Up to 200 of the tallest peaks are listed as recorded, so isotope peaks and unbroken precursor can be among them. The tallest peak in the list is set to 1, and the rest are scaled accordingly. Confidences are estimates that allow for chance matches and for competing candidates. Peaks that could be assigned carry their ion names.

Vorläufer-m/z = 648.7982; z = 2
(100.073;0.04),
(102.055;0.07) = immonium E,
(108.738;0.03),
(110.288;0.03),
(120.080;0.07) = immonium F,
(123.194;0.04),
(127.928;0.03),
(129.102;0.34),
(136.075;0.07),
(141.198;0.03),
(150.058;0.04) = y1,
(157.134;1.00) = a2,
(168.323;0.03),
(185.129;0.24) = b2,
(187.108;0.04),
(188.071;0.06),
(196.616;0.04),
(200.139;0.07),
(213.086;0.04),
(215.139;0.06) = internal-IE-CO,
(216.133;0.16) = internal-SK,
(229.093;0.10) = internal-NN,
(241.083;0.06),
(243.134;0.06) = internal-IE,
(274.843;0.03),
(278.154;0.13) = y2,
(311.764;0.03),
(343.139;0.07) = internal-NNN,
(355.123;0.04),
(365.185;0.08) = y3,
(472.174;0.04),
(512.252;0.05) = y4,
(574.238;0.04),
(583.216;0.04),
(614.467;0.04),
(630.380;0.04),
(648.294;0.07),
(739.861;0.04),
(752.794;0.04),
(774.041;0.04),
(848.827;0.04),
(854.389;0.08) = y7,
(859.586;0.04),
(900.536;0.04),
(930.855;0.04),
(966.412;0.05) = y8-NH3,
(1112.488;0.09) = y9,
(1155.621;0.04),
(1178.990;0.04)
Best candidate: AIEENNNFSKM
Conf.: good
Other candidates: ALEENNNFSKM, speculative
Mass alone cannot separate the I and L versions.
Mods: none; Elemental formula: C54H85N15O20S; Error: +0.2 ppm; Intensity explained: 58%; Bonds covered: 6 of 10; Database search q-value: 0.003

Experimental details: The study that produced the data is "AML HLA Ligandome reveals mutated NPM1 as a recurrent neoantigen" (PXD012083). The analysed material came from Homo sapiens. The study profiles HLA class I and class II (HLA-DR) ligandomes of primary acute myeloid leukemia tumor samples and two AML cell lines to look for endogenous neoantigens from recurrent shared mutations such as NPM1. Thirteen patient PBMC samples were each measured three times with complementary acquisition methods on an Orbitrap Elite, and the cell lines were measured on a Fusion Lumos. Recorded for this sample: material: peripheral blood mononuclear cells; clinical group: acute myeloid leukemia; extract: HLA-bound peptides (immunoprecipitation). Protease: none. Acquired with HCD fragmentation.